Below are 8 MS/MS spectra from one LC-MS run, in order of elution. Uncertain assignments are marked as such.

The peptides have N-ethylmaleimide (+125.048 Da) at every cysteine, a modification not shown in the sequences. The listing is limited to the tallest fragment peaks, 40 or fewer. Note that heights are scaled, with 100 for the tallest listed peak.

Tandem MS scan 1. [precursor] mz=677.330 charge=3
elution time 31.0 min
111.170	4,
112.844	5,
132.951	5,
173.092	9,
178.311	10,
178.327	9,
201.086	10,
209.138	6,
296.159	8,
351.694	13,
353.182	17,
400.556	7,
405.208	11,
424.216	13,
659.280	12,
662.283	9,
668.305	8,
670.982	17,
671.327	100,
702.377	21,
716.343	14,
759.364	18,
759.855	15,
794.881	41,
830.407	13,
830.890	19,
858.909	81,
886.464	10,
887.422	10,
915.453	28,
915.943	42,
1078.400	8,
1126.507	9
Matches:
* Q[Deamidated]ALGAASGRDESPSPSINSGK - tentative
Fragment ions: {"y4": 405.208, "y7": 702.377, "y7++": 351.694, "y9": 886.464, "y15++": 759.364, "y16++": 794.881, "y17++": 830.407, "y18++": 858.909, "y19++": 915.453, "b2": 201.086, "b3-H2O": 296.159, "b4-H2O": 353.182, "b5-H2O": 424.216, "b12-H2O": 1126.507, "a2": 173.092, "p-H2O+++": 671.327}

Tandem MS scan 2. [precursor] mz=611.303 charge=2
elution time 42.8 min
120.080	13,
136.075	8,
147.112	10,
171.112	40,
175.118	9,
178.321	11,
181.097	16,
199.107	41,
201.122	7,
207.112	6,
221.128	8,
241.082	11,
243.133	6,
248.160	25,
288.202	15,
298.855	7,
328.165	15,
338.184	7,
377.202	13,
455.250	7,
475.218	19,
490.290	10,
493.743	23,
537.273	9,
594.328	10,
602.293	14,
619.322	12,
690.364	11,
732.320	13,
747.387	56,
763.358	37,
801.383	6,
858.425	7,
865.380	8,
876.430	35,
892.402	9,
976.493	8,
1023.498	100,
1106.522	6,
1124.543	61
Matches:
* PTFEGAELETK - firm
Fragment ions: {"y1": 147.112, "y2": 248.160, "y3": 377.202, "y4": 490.290, "y5": 619.322, "y6": 690.364, "y7": 747.387, "y8": 876.430, "y9": 1023.498, "y10": 1124.543, "b2": 199.107, "b4": 475.218, "b7": 732.320, "y8-H2O": 858.425, "b2-H2O": 181.097, "b3-H2O": 328.165, "a2": 171.112, "p-H2O++": 602.293, "internal-EL": 243.133, "Imm-F": 120.080}

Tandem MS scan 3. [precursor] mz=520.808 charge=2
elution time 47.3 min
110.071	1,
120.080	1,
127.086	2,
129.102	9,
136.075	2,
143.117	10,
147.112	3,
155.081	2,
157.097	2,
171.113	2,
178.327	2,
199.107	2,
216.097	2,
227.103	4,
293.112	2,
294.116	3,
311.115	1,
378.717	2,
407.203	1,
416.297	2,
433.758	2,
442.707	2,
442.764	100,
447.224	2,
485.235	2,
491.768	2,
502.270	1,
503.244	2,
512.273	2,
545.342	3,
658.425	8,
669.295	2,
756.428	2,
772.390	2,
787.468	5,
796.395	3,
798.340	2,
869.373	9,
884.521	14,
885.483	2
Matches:
* GVPELEIRK - firm
Fragment ions: {"y1": 147.112, "y3": 416.297, "y4": 545.342, "y5": 658.425, "y6": 787.468, "y7": 884.521, "y7++": 442.764, "b2": 157.097, "y7-H2O++": 433.758, "a2": 129.102, "internal-PE-CO": 199.107, "internal-PE": 227.103}

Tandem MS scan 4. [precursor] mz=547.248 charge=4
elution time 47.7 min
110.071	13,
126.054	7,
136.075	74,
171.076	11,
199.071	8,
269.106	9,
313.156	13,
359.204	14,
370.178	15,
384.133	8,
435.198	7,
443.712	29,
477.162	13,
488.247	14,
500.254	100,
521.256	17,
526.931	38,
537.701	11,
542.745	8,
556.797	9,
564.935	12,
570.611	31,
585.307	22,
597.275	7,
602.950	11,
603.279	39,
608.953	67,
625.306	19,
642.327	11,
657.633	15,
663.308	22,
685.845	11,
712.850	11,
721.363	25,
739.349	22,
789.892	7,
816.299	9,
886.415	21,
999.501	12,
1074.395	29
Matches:
* [Glu->pyro-Glu]-ESYDMHASNGILFNHESPR - fair
Fragment ions: {"y3": 359.204, "y4": 488.247, "y5": 625.306, "y5++": 313.156, "y6": 739.349, "y6++": 370.178, "y7": 886.415, "y7++": 443.712, "y8": 999.501, "y8++": 500.254, "y9++": 556.797, "y10++": 585.307, "y11++": 642.327, "y12++": 685.845, "y13++": 721.363, "y14++": 789.892, "y14+++": 526.931, "y15+++": 570.611, "y16+++": 608.953, "y17+++": 663.308, "b2": 199.071, "b4": 477.162, "b7": 816.299, "b10": 1074.395, "b10++": 537.701, "y7-NH3++": 435.198, "y13-NH3++": 712.850, "a2": 171.076, "p-H2O++++": 542.745, "internal-MH": 269.106, "internal-DMH": 384.133, "Imm-H": 110.071, "Imm-Y": 136.075}

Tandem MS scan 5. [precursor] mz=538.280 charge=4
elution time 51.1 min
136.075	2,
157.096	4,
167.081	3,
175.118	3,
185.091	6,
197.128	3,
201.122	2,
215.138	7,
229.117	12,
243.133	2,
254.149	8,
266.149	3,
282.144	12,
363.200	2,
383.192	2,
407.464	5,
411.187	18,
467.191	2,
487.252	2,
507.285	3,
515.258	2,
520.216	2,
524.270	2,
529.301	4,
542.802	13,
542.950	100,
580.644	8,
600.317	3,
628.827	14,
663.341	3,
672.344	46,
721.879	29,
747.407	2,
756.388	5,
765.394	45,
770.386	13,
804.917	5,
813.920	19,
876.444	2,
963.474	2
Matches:
* [Glu->pyro-Glu]-EAVEIPSVSGDASYRPHVVR - fair
Fragment ions: {"y1": 175.118, "y8++": 507.285, "y9++": 542.802, "y10++": 600.317, "y11++": 628.827, "y12++": 672.344, "y13++": 721.879, "y14++": 765.394, "y15++": 813.920, "y15+++": 542.950, "y16+++": 580.644, "b3": 282.144, "b4": 411.187, "b5": 524.270, "y12-H2O++": 663.341, "y14-H2O++": 756.388, "y15-H2O++": 804.917, "b9-H2O": 876.444, "a3": 254.149, "a4": 383.192, "internal-PS-CO": 157.096, "internal-PS-H2O": 167.081, "internal-PS": 185.091, "internal-VE-CO": 201.122, "internal-EI-CO": 215.138, "internal-VE": 229.117, "internal-EI": 243.133, "Imm-Y": 136.075}

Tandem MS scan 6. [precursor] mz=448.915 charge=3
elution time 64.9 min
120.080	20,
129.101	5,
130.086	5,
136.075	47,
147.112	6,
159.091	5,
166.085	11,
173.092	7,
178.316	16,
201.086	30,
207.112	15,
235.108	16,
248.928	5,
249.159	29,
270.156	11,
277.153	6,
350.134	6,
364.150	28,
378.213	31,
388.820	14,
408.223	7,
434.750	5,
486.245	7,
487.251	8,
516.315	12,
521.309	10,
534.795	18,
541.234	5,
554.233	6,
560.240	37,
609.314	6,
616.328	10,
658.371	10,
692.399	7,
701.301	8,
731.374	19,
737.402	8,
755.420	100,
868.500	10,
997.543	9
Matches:
* IYAEIPHLNFK - firm
Fragment ions: {"y1": 147.112, "y3": 408.223, "y4": 521.309, "y5": 658.371, "y6": 755.420, "y6++": 378.213, "y7": 868.500, "y7++": 434.750, "y8": 997.543, "y9++": 534.795, "y10++": 616.328, "b2": 277.153, "y1-H2O": 129.101, "y1-NH3": 130.086, "a2": 249.159, "internal-AE-CO": 173.092, "internal-AE": 201.086, "internal-YA-CO": 207.112, "internal-YA": 235.108, "internal-YAE": 364.150, "internal-PHLNF": 609.314, "Imm-F": 120.080, "Imm-Y": 136.075}

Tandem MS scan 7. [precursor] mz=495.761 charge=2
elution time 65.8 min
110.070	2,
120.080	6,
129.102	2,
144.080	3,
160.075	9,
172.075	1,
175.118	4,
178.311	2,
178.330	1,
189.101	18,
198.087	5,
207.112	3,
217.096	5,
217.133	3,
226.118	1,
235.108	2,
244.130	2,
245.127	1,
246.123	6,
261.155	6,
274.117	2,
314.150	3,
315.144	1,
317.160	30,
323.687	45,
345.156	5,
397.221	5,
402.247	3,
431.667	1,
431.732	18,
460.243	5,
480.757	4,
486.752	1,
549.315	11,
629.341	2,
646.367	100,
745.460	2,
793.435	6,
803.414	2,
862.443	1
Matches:
* AGS[Dehydrated]FPFNLR - good
Fragment ions: {"y1": 175.118, "y3": 402.247, "y4": 549.315, "y5": 646.367, "y5++": 323.687, "y6": 793.435, "y6++": 397.221, "y7++": 431.732, "y8++": 460.243, "b3": 198.087, "b4": 345.156, "y5-NH3": 629.341, "a4": 317.160, "p-H2O++": 486.752, "internal-S[Dehydrated]F-CO": 189.101, "internal-S[Dehydrated]F": 217.096, "internal-FP-CO": 217.133, "internal-FP": 245.127, "internal-GS[Dehydrated]F": 274.117, "internal-S[Dehydrated]FP": 314.150, "Imm-F": 120.080}

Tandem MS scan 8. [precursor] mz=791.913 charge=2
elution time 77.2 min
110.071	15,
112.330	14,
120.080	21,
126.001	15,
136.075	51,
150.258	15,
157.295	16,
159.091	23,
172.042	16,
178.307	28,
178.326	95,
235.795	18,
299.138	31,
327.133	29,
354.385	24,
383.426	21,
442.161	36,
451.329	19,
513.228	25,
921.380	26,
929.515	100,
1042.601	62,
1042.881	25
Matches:
* YYDVLPIM[Oxidation]PLGSAK - good
Fragment ions: {"y9": 929.515, "y10": 1042.601, "b2": 327.133, "b3": 442.161, "a2": 299.138, "Imm-Y": 136.075}

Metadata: The study's record names Yarrowia lipolytica and Rhodotorula toruloides. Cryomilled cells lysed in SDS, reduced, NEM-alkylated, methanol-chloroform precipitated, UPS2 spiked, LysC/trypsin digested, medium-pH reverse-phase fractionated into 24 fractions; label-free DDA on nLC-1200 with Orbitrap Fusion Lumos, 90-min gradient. Recorded for this sample: strain: IFO0880; material: cells; method: label-free data-dependent acquisition, Orbitrap Fusion Lumos. Protease: trypsin. Fragmentation mode: HCD.